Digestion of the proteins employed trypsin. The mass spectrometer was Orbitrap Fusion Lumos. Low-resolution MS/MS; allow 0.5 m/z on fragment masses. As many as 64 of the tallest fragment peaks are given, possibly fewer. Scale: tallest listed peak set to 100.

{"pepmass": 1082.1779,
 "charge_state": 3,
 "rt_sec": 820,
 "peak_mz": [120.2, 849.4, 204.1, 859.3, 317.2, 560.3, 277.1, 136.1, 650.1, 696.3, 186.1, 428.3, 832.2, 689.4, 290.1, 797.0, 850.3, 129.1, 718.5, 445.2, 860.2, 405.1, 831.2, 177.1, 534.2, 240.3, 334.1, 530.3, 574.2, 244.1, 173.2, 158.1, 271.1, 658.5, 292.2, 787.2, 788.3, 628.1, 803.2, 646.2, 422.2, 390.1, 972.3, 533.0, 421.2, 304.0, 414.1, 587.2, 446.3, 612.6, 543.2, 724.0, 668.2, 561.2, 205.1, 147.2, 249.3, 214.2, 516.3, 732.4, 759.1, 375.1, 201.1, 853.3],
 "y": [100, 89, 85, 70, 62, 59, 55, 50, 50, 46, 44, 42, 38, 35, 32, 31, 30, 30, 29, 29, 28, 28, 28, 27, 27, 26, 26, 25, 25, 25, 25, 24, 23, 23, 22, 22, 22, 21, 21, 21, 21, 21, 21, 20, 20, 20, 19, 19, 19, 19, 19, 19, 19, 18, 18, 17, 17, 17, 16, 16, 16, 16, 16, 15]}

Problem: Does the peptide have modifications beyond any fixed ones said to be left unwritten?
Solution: Yes, as follows: carbamidomethylation on C24.

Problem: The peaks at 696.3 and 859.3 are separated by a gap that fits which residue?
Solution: The distance between the peaks is 163.0, which fits the residue mass of tyrosine (Y), 163.1.

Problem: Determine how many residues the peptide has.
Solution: A total of 30 residues.

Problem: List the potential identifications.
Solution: NASGQTHYLSLSGFELYGTVNGVC[+57.0215]EDQLGK, very strong, 99%

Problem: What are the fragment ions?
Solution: 120.2 immonium F; 849.4 y7+; 204.1 y2+; 859.3 b8+; 317.2 y3+; 560.3 y5+; 136.1 immonium Y; 696.3 b7+; 186.1 b2+; 428.3 y4-NH3+; 689.4 y6+; 797.0 b15++; 850.3 y7+ M+1; 129.1 y1-H2O+; 445.2 y4+; 860.2 b8+ M+1; 530.3 b10++; 158.1 a2+; 561.2 y5+ M+1; 147.2 y1+; 732.4 b14++

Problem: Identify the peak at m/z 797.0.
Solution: Peak at m/z 797.0, assigned b15++: the first 15 residues (NASGQTHYLSLSGFE), charge 2+.